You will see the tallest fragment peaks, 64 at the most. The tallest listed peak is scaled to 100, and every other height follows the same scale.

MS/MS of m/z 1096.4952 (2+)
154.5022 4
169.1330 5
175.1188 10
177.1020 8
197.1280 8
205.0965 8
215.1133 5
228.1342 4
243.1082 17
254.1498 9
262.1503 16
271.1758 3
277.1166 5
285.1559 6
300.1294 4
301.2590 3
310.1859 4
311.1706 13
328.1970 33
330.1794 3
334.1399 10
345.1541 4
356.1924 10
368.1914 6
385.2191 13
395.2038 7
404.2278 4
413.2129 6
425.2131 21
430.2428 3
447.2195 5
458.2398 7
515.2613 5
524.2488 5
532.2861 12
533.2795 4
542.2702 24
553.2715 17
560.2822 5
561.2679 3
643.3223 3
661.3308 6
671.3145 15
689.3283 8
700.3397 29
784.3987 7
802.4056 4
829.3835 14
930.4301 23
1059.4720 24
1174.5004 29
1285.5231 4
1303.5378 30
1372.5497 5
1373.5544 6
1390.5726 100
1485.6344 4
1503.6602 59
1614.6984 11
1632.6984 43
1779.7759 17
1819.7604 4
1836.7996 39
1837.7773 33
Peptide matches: {"GAGGLGFELSEDETEFQYSR": "99%"}
Modified residues: none | Chemical formula: C95H138N24O36 | Mass error: +2.4 ppm | Cleavages seen: 16 of 19
Assignments: 175.1188 (y1); 177.1020 (internal GF-CO); 205.0965 (internal GF); 215.1133 (a4); 228.1342 (internal GGL); 243.1082 (b4); 262.1503 (y2); 277.1166 (internal FE); 285.1559 (internal GGLG); 328.1970 (a5); 334.1399 (internal GFE); 356.1924 (b5); 385.2191 (a6); 395.2038 (b6-H2O); 413.2129 (b6); 425.2131 (y3); 447.2195 (internal LGFE); 532.2861 (a7); 542.2702 (b7-H2O); 553.2715 (y4); 560.2822 (b7); 661.3308 (a8); 671.3145 (b8-H2O); 689.3283 (b8); 700.3397 (y5); 784.3987 (b9-H2O); 802.4056 (b9); 829.3835 (y6); 930.4301 (y7); 1059.4720 (y8); 1174.5004 (y9); 1285.5231 (y10-H2O); 1303.5378 (y10); 1373.5544 (y11-NH3); 1390.5726 (y11); 1485.6344 (y12-H2O); 1503.6602 (y12); 1614.6984 (y13-H2O); 1632.6984 (y13); 1779.7759 (y14); 1819.7604 (y15-NH3); 1836.7996 (y15)

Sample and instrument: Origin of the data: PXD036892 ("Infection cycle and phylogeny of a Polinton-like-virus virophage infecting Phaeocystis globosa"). The sample: method: Q Exactive HF. Proteins were cut into peptides with trypsin. These are HCD spectra.